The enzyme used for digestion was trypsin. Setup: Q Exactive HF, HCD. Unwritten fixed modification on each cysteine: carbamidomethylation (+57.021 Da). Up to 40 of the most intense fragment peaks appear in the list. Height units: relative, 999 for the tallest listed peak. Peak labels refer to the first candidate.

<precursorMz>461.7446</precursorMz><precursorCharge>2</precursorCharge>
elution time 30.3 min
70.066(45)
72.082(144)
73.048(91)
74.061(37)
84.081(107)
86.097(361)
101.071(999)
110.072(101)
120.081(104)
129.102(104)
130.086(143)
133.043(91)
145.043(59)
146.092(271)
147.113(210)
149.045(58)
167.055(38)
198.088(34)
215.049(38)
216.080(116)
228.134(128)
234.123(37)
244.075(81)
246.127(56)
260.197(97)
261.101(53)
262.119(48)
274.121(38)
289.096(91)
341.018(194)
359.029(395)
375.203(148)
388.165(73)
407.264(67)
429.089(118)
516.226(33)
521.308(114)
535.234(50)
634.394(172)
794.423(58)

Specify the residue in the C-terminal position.
K, that is, lysine.

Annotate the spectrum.
imm. T (74.061) | imm. K-17 (84.081) | imm. L/I (86.097) | imm. F (120.081) | y1-18 (129.102) | y1-17 (130.086) | y1 (147.113) | b2-18 (198.088) | y2 (260.197) | internal NFL (375.203) | y3 (407.264) | b4 (516.226) | y4 (521.308)

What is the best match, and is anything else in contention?
NTWNFLK
Estimated probability: 99%
Not ruled out: none